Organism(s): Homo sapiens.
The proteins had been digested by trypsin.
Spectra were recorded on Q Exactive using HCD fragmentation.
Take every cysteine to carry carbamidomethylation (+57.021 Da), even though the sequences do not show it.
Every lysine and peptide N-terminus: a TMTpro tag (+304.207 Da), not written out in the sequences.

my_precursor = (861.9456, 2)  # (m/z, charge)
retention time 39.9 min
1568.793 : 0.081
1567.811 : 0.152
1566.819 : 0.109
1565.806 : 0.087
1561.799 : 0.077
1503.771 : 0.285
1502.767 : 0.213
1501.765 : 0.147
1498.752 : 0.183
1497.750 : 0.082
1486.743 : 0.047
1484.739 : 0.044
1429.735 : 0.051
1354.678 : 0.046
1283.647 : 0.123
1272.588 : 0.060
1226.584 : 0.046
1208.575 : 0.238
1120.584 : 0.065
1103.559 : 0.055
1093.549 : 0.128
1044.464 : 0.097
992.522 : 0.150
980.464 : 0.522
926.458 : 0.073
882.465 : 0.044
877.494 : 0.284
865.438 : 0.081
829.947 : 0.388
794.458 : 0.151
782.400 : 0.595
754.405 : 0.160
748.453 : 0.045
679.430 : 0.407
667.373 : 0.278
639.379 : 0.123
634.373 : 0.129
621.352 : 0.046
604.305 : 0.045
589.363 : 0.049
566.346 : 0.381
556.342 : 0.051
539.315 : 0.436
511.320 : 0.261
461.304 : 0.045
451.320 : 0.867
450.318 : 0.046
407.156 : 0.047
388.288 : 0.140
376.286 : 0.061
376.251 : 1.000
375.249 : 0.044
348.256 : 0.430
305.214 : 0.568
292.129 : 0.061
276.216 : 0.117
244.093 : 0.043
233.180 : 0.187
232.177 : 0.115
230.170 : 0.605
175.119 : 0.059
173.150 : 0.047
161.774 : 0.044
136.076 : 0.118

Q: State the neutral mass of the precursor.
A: Subtract 1.00728 from the m/z and multiply the result by 2: 1721.877 Da.

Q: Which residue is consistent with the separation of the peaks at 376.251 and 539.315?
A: Difference 163.064, in line with tyrosine (Y) (residue mass 163.063).

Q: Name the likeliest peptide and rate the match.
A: AYQDM(+15.99)DIDK
Confidence: 99%

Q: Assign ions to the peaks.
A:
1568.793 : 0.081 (unknown)
1567.811 : 0.152 (unknown)
1566.819 : 0.109 (unknown)
1565.806 : 0.087 (unknown)
1561.799 : 0.077 (unknown)
1503.771 : 0.285 (unknown)
1502.767 : 0.213 (unknown)
1501.765 : 0.147 (unknown)
1498.752 : 0.183 (unknown)
1497.750 : 0.082 (unknown)
1486.743 : 0.047 (unknown)
1484.739 : 0.044 (unknown)
1429.735 : 0.051 (unknown)
1354.678 : 0.046 (unknown)
1283.647 : 0.123 (y8-CH4SO)
1272.588 : 0.060 (unknown)
1226.584 : 0.046 (unknown)
1208.575 : 0.238 (b8-CH4SO)
1120.584 : 0.065 (y7-CH4SO)
1103.559 : 0.055 (unknown)
1093.549 : 0.128 (b7-CH4SO)
1044.464 : 0.097 (b6)
992.522 : 0.150 (y6-CH4SO)
980.464 : 0.522 (b6-CH4SO)
926.458 : 0.073 (unknown)
882.465 : 0.044 (unknown)
877.494 : 0.284 (y5-CH4SO)
865.438 : 0.081 (b5-CH4SO)
829.947 : 0.388 (p-CH4SO 2+)
794.458 : 0.151 (y4)
782.400 : 0.595 (b4)
754.405 : 0.160 (a4)
748.453 : 0.045 (unknown)
679.430 : 0.407 (y3)
667.373 : 0.278 (b3)
639.379 : 0.123 (a3)
634.373 : 0.129 (unknown)
621.352 : 0.046 (unknown)
604.305 : 0.045 (unknown)
589.363 : 0.049 (unknown)
566.346 : 0.381 (y2)
556.342 : 0.051 (unknown)
539.315 : 0.436 (b2)
511.320 : 0.261 (a2)
461.304 : 0.045 (unknown)
451.320 : 0.867 (y1)
450.318 : 0.046 (unknown)
407.156 : 0.047 (internal YQD)
388.288 : 0.140 (unknown)
376.286 : 0.061 (unknown)
376.251 : 1.000 (b1)
375.249 : 0.044 (unknown)
348.256 : 0.430 (a1)
305.214 : 0.568 (cleaved tag)
292.129 : 0.061 (internal YQ)
276.216 : 0.117 (unknown)
244.093 : 0.043 (internal QD)
233.180 : 0.187 (unknown)
232.177 : 0.115 (unknown)
230.170 : 0.605 (unknown)
175.119 : 0.059 (unknown)
173.150 : 0.047 (unknown)
161.774 : 0.044 (unknown)
136.076 : 0.118 (Imm-Y)

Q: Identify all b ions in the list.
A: b1, b2, b3, b4 and b6.

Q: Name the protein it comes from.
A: Charged multivesicular body protein 4a (CHMP4A, Q9BY43), residues 116 to 124.

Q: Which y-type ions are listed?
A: y1, y2, y3 and y4.